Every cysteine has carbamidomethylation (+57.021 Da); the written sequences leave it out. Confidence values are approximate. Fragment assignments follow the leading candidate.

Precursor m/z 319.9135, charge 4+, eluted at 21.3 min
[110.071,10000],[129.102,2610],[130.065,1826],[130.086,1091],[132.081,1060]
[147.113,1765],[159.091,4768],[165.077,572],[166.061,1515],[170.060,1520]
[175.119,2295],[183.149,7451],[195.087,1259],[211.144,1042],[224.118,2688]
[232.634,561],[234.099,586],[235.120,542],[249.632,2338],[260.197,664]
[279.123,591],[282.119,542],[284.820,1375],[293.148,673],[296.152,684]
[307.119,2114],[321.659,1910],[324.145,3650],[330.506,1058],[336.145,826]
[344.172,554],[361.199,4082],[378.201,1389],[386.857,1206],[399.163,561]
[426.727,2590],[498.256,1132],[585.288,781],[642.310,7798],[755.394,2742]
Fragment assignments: y1 +R = 175.119, b5 = 498.256, b6 +S = 585.288, b7 +G = 642.310, b8 +L = 755.394
Best match: LEPASSGLMDTR (confidence 0.55); alternatively something else (confidence 0.45)

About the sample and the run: Biological source: Salmo salar. Naive Atlantic salmon were challenged with the amoeba Paramoeba perurans, the cause of amoebic gill disease, and gill and serum were sampled from unchallenged controls and at 2, 3, 4, 7, 9, 11 and 14 days post-inoculation (four fish per timepoint). Label-free proteomics compared each timepoint with naive controls to characterise the early host immune response. This deposit holds serum runs only. The sample: material: blood serum. Digested with trypsin. Mass spectrometer: Q Exactive. Fragmentation method: HCD.